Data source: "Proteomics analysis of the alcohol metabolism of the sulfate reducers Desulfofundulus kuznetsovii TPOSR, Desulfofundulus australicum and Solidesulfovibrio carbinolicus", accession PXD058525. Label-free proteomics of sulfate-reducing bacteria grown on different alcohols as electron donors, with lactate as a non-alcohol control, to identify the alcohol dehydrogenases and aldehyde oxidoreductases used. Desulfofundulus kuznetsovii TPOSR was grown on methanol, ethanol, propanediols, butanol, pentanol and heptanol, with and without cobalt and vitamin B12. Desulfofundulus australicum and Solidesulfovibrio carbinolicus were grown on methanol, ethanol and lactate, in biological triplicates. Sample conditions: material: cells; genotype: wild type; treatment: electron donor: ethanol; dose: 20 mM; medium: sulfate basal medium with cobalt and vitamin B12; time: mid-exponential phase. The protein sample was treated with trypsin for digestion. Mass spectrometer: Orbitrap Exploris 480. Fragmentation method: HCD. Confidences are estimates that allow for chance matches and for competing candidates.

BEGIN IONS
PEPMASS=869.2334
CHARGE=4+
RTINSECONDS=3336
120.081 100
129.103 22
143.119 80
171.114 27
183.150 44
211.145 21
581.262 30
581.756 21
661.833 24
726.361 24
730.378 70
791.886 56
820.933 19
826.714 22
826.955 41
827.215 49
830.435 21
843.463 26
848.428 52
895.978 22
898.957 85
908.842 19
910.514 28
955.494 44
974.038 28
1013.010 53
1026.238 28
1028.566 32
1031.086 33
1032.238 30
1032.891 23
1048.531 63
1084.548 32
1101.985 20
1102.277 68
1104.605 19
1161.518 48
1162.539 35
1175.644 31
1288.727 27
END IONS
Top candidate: GIPIEQLAEKSTFIETAMLLIFGKLPSLEER, 0.60
Observed mass: 3472.904 Da
Marked peaks:
120.081: immonium F
143.119: a2
171.114: b2
730.378: y6
843.463: y7
974.038: y17++
1028.566: y9
1175.644: y10
1288.727: y11